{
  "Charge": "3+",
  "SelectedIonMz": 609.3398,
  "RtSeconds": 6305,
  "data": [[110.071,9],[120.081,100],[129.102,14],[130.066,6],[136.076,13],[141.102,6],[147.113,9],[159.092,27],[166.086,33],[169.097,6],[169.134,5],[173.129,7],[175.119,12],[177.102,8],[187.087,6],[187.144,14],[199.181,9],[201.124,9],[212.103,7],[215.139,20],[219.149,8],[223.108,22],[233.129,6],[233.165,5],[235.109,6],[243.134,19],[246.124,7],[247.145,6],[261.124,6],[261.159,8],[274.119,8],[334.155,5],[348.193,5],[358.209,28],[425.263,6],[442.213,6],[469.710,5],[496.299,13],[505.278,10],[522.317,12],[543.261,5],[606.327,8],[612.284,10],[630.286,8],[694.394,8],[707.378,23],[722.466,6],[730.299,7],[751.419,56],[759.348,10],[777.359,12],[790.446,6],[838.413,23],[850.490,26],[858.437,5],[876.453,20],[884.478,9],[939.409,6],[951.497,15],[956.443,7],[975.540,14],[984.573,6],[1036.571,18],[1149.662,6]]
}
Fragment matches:
m/z 120.081: immonium F
m/z 751.419: y7
m/z 159.092: immonium W
m/z 850.490: y8
m/z 215.139: b2
m/z 1036.571: y9
m/z 187.144: a2
m/z 175.119: y1
m/z 522.317: y4
m/z 110.071: immonium H
m/z 694.394: y6
m/z 606.327: y5-NH3
m/z 790.446: b7
m/z 1149.662: y10
m/z 425.263: y3
m/z 348.193: int(SLF)
Call: LTDSLFLWVGATPHLR
Probability correct: 0.99
Mods: none
Monoisotopic mass: 1824.9887 Da
Error: +4.9 ppm
Matched intensity: 40%
Cleavages seen: 9 of 15
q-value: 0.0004
Protein: Psmg4 protein (Psmg4, B2RZB8)
Organism: Rattus norvegicus
Measured neutral mass: 1824.998 Da
Order taken from the database: L1-T2, D3-F6, A11-T12, H14-L15

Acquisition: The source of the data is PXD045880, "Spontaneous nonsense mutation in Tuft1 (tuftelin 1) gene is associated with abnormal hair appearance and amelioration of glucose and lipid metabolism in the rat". organism=Rattus norvegicus. Conditions of this sample: strain: BXH6 recombinant inbred; material: liver; genotype: wild type. The digest was prepared with trypsin. Instrument: Orbitrap Exploris 480, HCD.